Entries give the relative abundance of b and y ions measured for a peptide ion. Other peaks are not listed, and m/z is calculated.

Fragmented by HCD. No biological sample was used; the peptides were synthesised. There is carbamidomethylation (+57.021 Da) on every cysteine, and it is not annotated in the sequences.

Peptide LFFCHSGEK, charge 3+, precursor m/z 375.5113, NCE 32
147.113	43 [y1]
261.160	7 [b2]
276.155	6 [y2]
279.138	10 [y5++]
333.177	25 [y3]
359.153	34 [y6++]
420.209	75 [y4]
432.687	39 [y7++]
506.221	9 [y8++]
557.268	79 [y5]
717.298	100 [y6]
864.367	32 [y7]

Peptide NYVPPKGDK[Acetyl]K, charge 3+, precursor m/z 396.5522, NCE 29
147.113	4 [y1]
278.114	4 [b2]
309.184	1 [y5++]
317.218	18 [y2]
350.195	1 [b6++]
357.711	20 [y6++]
377.182	2 [b3]
406.237	100 [y7++]
455.771	4 [y8++]
489.267	9 [y4]
617.362	5 [y5]
714.414	26 [y6]
811.467	8 [y7]

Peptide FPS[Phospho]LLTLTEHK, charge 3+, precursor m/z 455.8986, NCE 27
142.589	2 [y2++]
147.113	100 [y1]
207.111	2 [y3++]
245.128	8 [b2]
257.635	12 [y4++]
284.172	25 [y2]
314.177	7 [y5++]
364.701	7 [y6++]
412.127	7 [b3]
413.214	10 [y3]
421.243	2 [y7++]
514.262	98 [y4]
525.211	10 [b4]
609.810	19 [y10++]
627.346	44 [y5]
638.295	19 [b5]
728.394	32 [y6]
739.343	7 [b6]
841.478	3 [y7]

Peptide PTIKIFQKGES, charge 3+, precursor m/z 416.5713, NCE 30
106.050	45 [y1]
199.108	50 [b2]
312.192	12 [b3]
420.209	58 [y4]
440.287	21 [b4]
468.761	90 [y8++]
525.303	37 [y9++]
548.267	29 [y5]
553.371	8 [b5]
571.832	9 [b10++]
575.827	100 [y10++]
695.336	84 [y6]
808.420	55 [y7]
936.515	46 [y8]

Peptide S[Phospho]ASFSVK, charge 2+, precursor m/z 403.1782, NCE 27
147.113	100 [y1]
239.043	5 [b2]
246.181	15 [y2]
284.160	3 [y5++]
326.075	2 [b3]
333.213	36 [y3]
480.282	29 [y4]
567.314	56 [y5]
638.351	9 [y6]